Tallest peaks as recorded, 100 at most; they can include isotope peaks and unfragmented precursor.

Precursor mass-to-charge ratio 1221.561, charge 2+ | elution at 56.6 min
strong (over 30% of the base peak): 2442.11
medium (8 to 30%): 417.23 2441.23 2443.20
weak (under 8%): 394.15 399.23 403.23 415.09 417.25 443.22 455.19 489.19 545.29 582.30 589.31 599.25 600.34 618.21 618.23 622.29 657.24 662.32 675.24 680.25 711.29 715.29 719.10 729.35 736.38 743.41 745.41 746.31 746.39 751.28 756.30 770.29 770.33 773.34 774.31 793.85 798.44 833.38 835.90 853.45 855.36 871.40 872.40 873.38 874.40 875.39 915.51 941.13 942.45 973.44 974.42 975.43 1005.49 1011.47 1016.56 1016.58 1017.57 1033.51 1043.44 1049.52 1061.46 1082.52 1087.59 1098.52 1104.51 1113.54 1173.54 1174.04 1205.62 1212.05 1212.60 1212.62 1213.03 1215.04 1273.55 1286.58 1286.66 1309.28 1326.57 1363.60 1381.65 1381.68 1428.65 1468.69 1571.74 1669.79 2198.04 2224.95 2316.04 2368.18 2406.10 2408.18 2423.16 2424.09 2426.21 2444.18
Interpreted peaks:
y4 403.23
y5 589.31
y6 736.38
y9 1098.52
y12 1381.65
y13 1468.69
b7 618.23
b8 675.24
b9 774.31
b10 873.38
b11 974.42
b12 1061.46
b14 1273.55
b22 2224.95
b8-H2O 657.24
b9-H2O 756.30
b10-H2O 855.36
b12-H2O 1043.44
b15-H2O 1326.57
a9 746.31
parent-NH3++ 1213.03
parent 2442.11
b11 iso1 975.43
Candidates, best first: {"AGGMGDQ(deam)GVVTSPDAFSQFWNAAK": 0.80, "something else": 0.20}

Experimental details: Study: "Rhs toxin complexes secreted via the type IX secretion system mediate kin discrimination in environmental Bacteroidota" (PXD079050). The analysed material came from Chryseobacterium nematophagum. Conditions of this sample: material: culture supernatant (secreted proteins); time: overnight culture; extract: TCA precipitation. The enzyme used for digestion was trypsin. The mass spectrometer used for acquisition was timsTOF HT.